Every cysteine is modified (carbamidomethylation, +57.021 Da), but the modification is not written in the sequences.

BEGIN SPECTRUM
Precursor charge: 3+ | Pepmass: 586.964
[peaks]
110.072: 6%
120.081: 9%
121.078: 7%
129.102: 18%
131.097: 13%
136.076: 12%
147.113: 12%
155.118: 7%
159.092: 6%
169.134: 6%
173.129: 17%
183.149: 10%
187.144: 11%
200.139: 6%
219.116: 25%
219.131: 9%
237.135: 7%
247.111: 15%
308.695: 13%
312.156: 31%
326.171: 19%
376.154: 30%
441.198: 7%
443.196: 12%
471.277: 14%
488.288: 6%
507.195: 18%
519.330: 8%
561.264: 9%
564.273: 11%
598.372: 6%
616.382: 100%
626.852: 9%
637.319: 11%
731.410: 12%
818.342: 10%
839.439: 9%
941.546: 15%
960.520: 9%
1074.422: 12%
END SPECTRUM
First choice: M(+15.99)VEMPVDPLDPPKFK
Match probability: 99%
Not ruled out: none in contention
Mods: oxidation on M1; Molecular formula: C80H127N17O23S2; Calculated mass: 1757.8732 Da; Bond coverage: 8 of 14; Protein's organism: Arabidopsis thaliana; Precursor neutral mass: 1757.870 Da; Residues whose order the peaks leave open: M1-V2, P5-D7, P8-L9, P12-F14
Fragment ions: 120.081 (immonium F) | 129.102 (y1-H2O) | 147.113 (y1) | 219.116 (a2) | 247.111 (b2) | 308.695 (y5^2+) | 312.156 (b3-CH4SO) | 326.171 (int. DPL) | 376.154 (b3) | 441.198 (int. DPLD) | 443.196 (b4-CH4SO) | 471.277 (y8^2+) | 507.195 (b4) | 519.330 (y4) | 616.382 (y5) | 626.852 (y11^2+) | 637.319 (int. PVDPLD) | 731.410 (y6) | 818.342 (b7) | 941.546 (y8)

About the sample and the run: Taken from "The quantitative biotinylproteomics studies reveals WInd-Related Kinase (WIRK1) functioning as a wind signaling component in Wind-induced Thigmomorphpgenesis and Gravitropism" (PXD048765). The analysed material came from Arabidopsis thaliana. The sample: material: aerial parts; treatment: wind 4 m/s for 5 min; genotype: MKK1-TurboID transgenic. These spectra were measured on Orbitrap Fusion Lumos.